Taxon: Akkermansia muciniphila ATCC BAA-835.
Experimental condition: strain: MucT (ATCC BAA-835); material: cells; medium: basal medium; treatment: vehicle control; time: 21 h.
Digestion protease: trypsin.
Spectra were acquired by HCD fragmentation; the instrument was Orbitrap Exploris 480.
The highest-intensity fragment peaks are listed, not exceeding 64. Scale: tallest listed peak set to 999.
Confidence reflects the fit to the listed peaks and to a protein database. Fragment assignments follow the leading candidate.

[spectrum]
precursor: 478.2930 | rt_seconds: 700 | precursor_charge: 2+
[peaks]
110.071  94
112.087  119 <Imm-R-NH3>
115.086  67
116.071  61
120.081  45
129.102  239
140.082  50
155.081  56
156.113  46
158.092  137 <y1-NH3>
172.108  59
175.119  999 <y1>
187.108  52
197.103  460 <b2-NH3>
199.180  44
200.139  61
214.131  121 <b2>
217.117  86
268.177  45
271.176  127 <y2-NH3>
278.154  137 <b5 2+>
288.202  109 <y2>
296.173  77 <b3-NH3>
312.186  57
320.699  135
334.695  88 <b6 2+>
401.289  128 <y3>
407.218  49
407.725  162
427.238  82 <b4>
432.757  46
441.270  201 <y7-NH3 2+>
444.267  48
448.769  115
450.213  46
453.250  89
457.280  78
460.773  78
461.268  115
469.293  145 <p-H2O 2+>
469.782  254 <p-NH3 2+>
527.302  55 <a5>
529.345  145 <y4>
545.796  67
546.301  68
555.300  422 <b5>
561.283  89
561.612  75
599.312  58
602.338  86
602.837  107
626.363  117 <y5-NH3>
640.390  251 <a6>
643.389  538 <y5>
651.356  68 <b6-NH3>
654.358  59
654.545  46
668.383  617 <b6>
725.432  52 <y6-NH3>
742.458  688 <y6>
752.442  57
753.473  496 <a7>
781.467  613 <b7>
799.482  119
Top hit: GRVNQLIR (high)
Molecular formula: C40H74N16O11
Theoretical neutral mass: 954.5723 Da
Backbone bonds with an ion: 6 of 7
Precursor neutral mass: 954.571 Da